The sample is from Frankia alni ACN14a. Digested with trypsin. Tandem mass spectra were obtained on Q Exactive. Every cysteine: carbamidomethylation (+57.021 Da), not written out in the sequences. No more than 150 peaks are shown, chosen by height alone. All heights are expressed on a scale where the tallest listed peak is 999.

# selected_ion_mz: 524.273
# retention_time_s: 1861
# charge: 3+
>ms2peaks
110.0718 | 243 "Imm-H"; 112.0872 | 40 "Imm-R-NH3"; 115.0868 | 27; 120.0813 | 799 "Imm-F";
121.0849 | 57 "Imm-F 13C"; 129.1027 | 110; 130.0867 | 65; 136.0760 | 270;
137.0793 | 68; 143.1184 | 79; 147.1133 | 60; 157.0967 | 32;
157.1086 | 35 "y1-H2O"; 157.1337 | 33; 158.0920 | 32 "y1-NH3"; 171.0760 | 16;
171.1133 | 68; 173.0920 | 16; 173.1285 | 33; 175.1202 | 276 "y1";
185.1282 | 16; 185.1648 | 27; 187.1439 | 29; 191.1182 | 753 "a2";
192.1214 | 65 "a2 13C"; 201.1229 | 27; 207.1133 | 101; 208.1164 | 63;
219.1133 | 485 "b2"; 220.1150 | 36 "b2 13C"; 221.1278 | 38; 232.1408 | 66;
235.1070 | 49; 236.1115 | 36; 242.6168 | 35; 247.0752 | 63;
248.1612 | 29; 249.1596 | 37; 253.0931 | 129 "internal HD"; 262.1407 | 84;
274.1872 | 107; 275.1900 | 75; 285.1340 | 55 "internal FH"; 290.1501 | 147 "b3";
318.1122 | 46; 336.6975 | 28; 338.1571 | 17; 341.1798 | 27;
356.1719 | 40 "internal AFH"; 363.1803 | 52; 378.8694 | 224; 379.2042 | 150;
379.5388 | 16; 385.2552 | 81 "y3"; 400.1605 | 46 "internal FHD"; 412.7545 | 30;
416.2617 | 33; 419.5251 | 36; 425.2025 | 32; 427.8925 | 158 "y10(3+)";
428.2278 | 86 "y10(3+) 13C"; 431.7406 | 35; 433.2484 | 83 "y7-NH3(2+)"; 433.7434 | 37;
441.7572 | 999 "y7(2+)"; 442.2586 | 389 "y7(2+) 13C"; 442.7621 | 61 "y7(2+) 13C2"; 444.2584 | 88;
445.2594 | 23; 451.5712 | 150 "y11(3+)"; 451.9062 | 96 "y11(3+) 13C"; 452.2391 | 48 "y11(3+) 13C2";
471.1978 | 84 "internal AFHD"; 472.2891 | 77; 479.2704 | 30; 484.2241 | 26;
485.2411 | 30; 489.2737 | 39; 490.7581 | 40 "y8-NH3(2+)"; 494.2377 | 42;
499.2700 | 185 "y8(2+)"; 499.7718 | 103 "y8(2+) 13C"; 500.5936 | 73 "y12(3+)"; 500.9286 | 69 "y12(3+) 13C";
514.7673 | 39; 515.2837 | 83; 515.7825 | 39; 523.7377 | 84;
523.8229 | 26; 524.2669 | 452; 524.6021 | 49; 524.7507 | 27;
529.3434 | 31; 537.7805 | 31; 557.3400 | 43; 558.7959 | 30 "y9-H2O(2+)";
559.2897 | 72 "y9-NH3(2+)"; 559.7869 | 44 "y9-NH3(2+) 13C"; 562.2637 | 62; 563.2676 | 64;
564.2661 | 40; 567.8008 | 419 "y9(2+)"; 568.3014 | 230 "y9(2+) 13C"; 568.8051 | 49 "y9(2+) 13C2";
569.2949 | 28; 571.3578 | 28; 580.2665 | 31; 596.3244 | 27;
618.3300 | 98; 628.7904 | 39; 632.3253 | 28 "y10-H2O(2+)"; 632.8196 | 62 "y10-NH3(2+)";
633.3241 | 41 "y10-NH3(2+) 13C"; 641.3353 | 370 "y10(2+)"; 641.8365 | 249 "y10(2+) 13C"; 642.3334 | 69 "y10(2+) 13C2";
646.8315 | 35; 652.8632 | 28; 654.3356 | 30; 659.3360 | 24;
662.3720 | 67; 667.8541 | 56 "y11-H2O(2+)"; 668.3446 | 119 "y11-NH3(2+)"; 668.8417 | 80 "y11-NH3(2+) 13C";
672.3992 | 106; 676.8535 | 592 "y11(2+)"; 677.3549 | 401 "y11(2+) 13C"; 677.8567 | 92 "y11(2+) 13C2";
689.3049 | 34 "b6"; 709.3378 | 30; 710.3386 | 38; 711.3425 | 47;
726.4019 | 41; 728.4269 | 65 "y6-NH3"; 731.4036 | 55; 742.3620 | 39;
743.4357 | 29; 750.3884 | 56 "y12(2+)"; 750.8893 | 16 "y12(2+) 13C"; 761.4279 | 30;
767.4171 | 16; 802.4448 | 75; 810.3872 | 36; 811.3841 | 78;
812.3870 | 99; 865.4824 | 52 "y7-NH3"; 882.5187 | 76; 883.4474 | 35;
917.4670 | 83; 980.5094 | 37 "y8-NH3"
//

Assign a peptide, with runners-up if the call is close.
AFAFHDHGFRPLR (confidence 99%)
Probably co-isolated: MDALEQVSR [z=2] - b2 247.0752, b3 318.1122, y6 731.4036, y7 802.4448, y8 917.4670